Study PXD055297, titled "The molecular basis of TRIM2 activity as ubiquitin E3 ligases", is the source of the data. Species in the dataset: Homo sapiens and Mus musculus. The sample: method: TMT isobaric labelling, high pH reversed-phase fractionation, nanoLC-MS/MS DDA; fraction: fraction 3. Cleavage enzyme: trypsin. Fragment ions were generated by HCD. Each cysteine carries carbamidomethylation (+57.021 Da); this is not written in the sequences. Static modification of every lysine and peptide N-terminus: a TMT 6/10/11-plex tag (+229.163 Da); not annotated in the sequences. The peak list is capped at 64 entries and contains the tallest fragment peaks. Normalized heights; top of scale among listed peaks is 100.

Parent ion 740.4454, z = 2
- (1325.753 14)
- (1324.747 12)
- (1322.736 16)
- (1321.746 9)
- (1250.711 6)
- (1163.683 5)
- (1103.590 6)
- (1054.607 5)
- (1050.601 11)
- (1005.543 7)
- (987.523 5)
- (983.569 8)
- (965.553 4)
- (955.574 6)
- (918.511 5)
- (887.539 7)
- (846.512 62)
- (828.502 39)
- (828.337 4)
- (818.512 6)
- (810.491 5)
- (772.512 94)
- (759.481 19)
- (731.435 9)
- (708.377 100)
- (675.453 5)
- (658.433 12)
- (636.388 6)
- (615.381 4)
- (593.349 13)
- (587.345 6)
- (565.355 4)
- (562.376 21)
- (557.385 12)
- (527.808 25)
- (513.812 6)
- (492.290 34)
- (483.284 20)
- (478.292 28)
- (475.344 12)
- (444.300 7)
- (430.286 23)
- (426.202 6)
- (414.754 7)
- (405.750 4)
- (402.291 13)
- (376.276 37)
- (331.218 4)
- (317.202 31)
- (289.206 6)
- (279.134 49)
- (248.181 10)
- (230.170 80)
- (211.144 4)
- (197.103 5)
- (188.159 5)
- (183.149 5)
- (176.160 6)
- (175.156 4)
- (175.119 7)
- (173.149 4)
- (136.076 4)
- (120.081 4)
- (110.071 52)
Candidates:
#1 SIYDPLSVK, almost certain
Elemental formula: C63[13C]8H116N12[15N]2O19 | Error: +0.8 ppm | Share of listed intensity explained: 48% | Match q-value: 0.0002 | From protein: Protein TASOR (Tasor, Q69ZR9) | Protein positions: 245-253 | Observed mass: 1478.876 Da | Order not fixed by the main ion series: none
Interpreted peaks:
136.076,Imm-Y
183.149,int(PL-CO)
211.144,int(PL)
230.170,intact tag
289.206,a1
317.202,b1
376.276,y1
402.291,a2
430.286,b2
475.344,y2
562.376,y3
565.355,a3
593.349,b3
658.433,y4-NH3
675.453,y4
708.377,b4
731.435,parent-H2O²⁺
772.512,y5
887.539,y6
918.511,b6
1005.543,b7
1050.601,y7
1163.683,y8